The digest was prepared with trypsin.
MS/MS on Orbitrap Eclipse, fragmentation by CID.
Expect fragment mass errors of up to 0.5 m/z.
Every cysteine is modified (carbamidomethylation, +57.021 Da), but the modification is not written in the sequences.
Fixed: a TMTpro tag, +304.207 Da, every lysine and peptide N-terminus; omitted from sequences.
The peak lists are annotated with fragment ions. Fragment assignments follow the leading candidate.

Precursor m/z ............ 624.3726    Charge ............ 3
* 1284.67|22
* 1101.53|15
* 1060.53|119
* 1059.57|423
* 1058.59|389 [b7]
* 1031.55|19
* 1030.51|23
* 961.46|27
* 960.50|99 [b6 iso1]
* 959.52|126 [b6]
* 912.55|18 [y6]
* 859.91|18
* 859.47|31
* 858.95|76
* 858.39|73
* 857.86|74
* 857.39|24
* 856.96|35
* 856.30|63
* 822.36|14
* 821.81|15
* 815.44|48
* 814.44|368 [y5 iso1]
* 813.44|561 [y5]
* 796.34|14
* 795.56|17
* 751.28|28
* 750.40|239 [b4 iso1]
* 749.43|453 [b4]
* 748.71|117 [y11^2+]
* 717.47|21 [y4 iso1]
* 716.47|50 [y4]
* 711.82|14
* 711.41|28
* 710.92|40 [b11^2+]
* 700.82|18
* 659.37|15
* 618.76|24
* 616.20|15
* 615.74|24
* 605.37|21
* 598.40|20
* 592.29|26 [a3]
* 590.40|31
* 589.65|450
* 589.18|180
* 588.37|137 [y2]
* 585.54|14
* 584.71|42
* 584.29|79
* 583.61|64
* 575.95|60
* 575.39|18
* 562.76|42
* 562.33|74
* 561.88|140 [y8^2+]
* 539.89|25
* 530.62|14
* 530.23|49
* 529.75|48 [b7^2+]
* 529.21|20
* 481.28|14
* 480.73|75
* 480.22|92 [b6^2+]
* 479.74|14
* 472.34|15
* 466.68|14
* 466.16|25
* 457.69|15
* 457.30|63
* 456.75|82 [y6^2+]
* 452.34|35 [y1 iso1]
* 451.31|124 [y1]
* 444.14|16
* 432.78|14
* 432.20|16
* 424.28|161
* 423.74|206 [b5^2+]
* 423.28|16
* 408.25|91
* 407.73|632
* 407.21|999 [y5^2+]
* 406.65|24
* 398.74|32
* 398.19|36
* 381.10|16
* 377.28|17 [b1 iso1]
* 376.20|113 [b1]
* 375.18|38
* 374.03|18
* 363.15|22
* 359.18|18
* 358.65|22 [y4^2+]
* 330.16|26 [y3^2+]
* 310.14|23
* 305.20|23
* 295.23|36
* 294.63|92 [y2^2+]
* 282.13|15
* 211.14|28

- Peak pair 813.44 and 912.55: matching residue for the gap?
  Gap of 99.11 observed, consistent with residue mass 99.07 for valine (V).

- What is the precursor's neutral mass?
  1870.096 Da. Working: subtract the proton mass 1.00728 from the m/z, then multiply by 3.

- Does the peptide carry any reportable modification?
  No, there is none to report.

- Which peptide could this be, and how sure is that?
  APFEPLVPGAHK
Confidence: 99%
Close rivals: none in contention

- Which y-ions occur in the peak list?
  y1, y2, y3, y4, y5, y6, y8 and y11.

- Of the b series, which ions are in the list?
  b1, b4, b5, b6, b7 and b11.